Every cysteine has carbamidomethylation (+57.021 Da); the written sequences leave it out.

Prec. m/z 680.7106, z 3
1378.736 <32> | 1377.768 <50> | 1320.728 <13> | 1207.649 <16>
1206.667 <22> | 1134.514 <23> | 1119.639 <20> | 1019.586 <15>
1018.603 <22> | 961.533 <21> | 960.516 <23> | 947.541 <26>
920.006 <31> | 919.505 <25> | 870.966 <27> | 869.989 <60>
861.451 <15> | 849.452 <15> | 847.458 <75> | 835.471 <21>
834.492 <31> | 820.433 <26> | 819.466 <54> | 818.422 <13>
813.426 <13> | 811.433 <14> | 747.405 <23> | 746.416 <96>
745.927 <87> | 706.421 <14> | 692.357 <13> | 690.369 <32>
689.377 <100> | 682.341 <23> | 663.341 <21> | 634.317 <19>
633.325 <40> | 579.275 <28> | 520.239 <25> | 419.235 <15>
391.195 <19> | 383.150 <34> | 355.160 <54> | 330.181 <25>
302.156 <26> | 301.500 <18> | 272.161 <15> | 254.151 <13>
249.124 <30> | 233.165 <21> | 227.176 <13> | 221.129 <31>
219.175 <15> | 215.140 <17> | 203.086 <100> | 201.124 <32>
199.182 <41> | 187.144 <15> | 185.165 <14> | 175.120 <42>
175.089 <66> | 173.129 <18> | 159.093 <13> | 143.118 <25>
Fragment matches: y1 (175.12); y5 (706.42); y6 (834.49); y8 (1018.60); y9 (1119.64); y10 (1206.67); y11 (1320.73); y12 (1377.77); y12++ (689.38); y13++ (745.93); y14++ (819.47); y15++ (869.99); y16++ (919.51); b2 (203.09); b3 (302.16); b6 (663.34); y15-NH3++ (861.45); a2 (175.09); int. AVT-H2O (254.15); int. AVT (272.16); y16++ isotope (920.01)
Likeliest peptide: MAVTFIGNSTAIQELFK[+14.0157]R
Conf.: about even
Alternative assignments: MAVTFIGNSTAIQE[+14.0157]LFKR (less likely)
Positional isomers that this scan does not fully resolve.
From protein: Tubulin beta chain (TUBB, P07437) | Protein positions: 363-380 | Species: Homo sapiens | Neutral mass: 2039.110 Da

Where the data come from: Sample source (organism): Homo sapiens. Proteolysis was carried out with trypsin. MS2 spectra: HCD, acquired on Q Exactive HF.